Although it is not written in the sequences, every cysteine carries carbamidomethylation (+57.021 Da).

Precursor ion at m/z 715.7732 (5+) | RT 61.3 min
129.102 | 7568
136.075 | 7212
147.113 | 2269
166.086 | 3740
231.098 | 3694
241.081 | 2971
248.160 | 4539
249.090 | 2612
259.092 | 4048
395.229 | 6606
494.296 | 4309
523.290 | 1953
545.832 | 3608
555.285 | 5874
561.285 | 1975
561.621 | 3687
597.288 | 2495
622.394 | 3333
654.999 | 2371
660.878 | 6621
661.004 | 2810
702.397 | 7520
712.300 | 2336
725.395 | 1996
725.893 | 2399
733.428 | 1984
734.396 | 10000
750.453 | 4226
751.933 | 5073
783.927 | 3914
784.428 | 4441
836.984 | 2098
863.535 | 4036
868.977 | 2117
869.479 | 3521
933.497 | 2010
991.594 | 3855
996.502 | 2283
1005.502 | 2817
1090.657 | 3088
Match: EEIKDDNPHLKNLYEGLVM(ox)TEVQIQKVFTK
ID confidence: 0.99
Alternative assignments: n/a
Elemental formula: C159H256N40O51S | Bond coverage: 15 of 29 | Species: Homo sapiens | Neutral mass: 3573.830 Da | Residues whose order the peaks leave open: I3-Y14, G16-L17, T20-E21
Peak labels: {"734.396": "y12^2+", "129.102": "y1-H2O", "702.397": "y12-CH4SO^2+", "136.075": "imm(Y)", "660.878": "y11^2+", "395.229": "y3", "751.933": "y13-CH4SO^2+", "248.160": "y2", "784.428": "y13^2+ isotope", "494.296": "y4", "750.453": "y6", "259.092": "b2", "863.535": "y7", "783.927": "y13^2+", "991.594": "y8", "231.098": "a2", "545.832": "y9^2+", "869.479": "y15^2+ isotope", "622.394": "y5", "1090.657": "y9", "241.081": "b2-H2O", "249.090": "internal-M(ox)T", "597.288": "b5-H2O", "725.893": "y12-H2O^2+ isotope", "147.113": "y1", "868.977": "y15^2+", "836.984": "y15-CH4SO^2+", "933.497": "y16^2+", "725.395": "y12-H2O^2+", "733.428": "y6-NH3"}

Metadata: The sample was prepared from Homo sapiens. Enzyme: trypsin. The fragments were produced by HCD.